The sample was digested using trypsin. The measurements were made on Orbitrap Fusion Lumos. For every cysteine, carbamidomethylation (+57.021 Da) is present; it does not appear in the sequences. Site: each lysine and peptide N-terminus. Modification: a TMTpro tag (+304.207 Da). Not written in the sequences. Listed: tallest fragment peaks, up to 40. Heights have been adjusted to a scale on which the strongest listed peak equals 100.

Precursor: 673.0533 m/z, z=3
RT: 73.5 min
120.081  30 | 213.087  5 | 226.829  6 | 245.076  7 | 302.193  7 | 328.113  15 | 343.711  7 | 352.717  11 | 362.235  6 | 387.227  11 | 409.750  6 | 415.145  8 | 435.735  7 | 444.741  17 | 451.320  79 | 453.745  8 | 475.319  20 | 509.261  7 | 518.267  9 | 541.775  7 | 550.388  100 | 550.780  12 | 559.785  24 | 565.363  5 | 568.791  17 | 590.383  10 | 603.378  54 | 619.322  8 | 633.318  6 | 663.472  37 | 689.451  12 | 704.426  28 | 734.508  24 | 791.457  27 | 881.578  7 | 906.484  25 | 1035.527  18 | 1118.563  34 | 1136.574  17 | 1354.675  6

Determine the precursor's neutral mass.
The neutral mass is 2016.138 Da, from (m/z − 1.00728) × 3.

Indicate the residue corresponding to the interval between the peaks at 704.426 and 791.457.
The observed gap, 87.031, agrees with the residue mass of serine (S), 87.032.

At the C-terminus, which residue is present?
Lysine, i.e. K.

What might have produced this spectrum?
GLQTSDETFAIVK (almost certain)

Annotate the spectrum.
* 550.39 = y(2)+
* 451.32 = y(1)+
* 603.38 = b(3)+
* 663.47 = y(3)+
* 1118.56 = b(8)-H2O+
* 120.08 = imm F
* 704.43 = b(4)+
* 791.46 = b(5)+
* 906.48 = b(6)+
* 734.51 = y(4)+
* 475.32 = b(2)+
* 1035.53 = b(7)+
* 1136.57 = b(8)+
* 881.58 = y(5)+
* 245.08 = internal DE
* 1354.68 = b(10)+
* 362.24 = b(1)+